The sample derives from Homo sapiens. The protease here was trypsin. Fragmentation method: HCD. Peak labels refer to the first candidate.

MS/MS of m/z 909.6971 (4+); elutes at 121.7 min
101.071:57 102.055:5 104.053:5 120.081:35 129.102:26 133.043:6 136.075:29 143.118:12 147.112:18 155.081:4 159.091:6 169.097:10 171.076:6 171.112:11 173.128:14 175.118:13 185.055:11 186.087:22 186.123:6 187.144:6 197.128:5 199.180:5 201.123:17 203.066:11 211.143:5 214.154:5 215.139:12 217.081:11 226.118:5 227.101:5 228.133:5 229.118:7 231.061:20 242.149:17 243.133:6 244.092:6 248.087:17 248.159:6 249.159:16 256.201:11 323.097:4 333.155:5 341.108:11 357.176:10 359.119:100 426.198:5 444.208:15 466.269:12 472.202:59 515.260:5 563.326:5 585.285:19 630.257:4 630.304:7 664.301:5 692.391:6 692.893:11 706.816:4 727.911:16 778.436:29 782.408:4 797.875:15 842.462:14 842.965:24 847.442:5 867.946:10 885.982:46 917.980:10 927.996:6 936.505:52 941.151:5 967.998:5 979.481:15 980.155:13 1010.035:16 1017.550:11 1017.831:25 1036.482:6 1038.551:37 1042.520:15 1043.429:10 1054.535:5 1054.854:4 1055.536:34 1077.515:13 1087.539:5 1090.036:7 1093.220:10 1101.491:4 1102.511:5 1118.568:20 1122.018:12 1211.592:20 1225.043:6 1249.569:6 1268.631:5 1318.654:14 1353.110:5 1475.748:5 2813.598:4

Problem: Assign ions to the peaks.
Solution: y1 (175.118), y5 (563.326), y9++ (466.269), y13++ (692.391), y14++ (727.911), y15++ (778.436), y16++ (842.462), y17++ (885.982), y18++ (936.505), y19++ (1010.035), y20++ (1038.551), y21++ (1118.568), y23++ (1211.592), y25++ (1318.654), y27+++ (941.151), y28+++ (979.481), y29+++ (1017.831), y30+++ (1055.536), y31+++ (1093.220), b2 (231.061), b3 (359.119), b4 (472.202), b5 (585.285), b10 (1101.491), b25++ (1353.110), y18-NH3++ (927.996), b3-H2O (341.108), a2 (203.066), a4 (444.208), LG-CO internal (143.118), AP internal (169.097), LG internal (171.112), TV-CO internal (173.128), GK internal (186.123), TL-CO internal (187.144), TL-H2O internal (197.128), TV internal (201.123), QL-CO internal (214.154), TL internal (215.139), PQ internal (226.118), LD internal (229.118), QL internal (242.149), DQ internal (244.092), DQL internal (357.176), imm Q (101.071), imm E (102.055), imm F (120.081), imm C(cam) (133.043), y16++ iso1 (842.965)

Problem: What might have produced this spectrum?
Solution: DDQLLDDGKTLGEC[Carbamidomethyl]GFTSQTARPQAPATVGLAFR (confidence 0.99)

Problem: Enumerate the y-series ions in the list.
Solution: y1, y5, y9, y13, y14, y15, y16, y17, y18, y19, y20, y21, y23, y25, y27, y28, y29, y30 and y31.

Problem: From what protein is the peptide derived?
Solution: Elongin-B (ELOB, Q15370), residues 47 to 80.

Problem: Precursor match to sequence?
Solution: Theoretical m/z = 909.6994, thus error = -2.6 ppm.

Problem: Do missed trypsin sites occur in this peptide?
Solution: The sequence shows 1: after K9.